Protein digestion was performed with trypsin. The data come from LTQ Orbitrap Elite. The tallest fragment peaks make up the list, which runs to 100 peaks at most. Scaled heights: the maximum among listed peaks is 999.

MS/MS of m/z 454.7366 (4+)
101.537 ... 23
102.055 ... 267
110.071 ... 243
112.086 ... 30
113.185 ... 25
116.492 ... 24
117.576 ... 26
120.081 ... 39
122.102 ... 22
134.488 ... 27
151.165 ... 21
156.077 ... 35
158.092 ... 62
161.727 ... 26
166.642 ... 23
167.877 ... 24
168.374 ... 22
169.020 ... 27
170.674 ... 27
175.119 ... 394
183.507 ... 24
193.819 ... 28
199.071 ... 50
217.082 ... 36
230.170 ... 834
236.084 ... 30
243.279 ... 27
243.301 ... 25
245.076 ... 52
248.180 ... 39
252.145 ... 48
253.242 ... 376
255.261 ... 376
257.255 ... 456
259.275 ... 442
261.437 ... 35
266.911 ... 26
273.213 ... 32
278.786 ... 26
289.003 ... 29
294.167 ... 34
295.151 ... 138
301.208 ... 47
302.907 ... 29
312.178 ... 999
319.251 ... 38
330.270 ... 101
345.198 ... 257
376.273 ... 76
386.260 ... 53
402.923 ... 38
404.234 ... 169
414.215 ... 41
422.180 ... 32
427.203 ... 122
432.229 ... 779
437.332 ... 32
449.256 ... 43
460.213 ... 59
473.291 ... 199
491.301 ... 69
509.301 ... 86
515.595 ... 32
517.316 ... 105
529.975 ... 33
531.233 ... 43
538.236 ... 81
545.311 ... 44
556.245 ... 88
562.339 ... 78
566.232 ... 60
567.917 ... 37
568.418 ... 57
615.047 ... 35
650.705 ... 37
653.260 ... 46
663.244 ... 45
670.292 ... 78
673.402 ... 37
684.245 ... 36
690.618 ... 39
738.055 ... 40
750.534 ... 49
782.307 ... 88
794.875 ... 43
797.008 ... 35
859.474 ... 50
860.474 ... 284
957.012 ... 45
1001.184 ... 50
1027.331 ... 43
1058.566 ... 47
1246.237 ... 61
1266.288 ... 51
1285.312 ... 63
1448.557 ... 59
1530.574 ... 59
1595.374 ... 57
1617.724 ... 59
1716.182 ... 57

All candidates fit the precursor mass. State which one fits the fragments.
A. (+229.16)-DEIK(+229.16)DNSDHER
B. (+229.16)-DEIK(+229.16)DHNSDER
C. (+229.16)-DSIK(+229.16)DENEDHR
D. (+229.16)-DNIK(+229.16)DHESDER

C, that is, (+229.16)-DSIK(+229.16)DENEDHR. Count of matched b and y ions: 3 for A, 2 for B, 9 for C and 2 for D.

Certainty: high, 99%
Annotation: 102.06 -> imm(E); 110.07 -> imm(H); 112.09 -> imm(R-NH3); 158.09 -> y1-NH3; 175.12 -> y1; 230.17 -> whole tag; 294.17 -> y2-H2O; 295.15 -> y2-NH3; 312.18 -> y2; 345.20 -> b1; 404.23 -> a2; 414.22 -> b2-H2O; 427.20 -> y3; 432.23 -> b2; 509.30 -> b5(2+); 517.32 -> a3; 538.24 -> y4-H2O; 545.31 -> b3; 556.25 -> y4; 653.26 -> y5-NH3; 670.29 -> y5; 782.31 -> y6-NH3